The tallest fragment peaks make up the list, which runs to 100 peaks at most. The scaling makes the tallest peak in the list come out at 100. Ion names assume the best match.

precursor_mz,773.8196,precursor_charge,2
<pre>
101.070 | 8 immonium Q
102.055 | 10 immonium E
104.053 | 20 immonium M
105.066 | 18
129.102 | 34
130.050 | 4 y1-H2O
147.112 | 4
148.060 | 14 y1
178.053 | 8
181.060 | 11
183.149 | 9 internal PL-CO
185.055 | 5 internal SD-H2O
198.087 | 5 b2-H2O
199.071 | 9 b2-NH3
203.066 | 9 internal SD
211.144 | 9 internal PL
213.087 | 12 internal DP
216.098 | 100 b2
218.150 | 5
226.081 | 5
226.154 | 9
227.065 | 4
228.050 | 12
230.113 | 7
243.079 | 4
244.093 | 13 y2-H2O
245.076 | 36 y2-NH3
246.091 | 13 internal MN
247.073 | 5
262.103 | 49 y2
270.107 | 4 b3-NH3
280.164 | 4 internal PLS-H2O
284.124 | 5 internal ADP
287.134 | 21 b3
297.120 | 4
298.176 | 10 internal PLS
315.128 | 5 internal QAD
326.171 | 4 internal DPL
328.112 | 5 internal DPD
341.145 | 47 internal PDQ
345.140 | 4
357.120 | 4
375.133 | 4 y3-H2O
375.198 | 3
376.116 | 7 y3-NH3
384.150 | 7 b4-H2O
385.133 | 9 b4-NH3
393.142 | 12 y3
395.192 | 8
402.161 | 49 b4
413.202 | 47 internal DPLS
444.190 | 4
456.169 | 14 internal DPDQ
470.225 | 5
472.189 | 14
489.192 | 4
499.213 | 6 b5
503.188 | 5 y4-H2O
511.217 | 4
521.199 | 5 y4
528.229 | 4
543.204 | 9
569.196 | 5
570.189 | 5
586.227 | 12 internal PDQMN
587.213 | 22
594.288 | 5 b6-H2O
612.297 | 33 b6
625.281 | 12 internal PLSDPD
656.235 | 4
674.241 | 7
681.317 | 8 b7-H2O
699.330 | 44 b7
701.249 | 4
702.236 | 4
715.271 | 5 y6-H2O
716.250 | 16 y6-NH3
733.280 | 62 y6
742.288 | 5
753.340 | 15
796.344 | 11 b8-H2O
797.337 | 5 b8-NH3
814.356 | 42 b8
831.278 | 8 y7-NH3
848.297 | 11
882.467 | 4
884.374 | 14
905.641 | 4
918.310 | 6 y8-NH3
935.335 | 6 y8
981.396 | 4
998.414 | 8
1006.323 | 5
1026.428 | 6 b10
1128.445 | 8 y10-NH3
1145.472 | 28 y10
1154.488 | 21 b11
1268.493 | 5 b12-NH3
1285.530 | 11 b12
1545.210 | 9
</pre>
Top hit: SQADPLSDPDQMNE (confidence 99%)
Chemical formula: C61H95N17O28S
Calculated mass: 1545.6253 Da
Matched intensity: 75%
From protein: Pro-glucagon (GCG, P01275)
Organism: Homo sapiens

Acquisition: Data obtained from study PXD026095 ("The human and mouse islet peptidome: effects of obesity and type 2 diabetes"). Species listed for the study: Homo sapiens and Mus musculus. Proteolytic digestion was not part of the sample preparation. Which instrument? Q Exactive.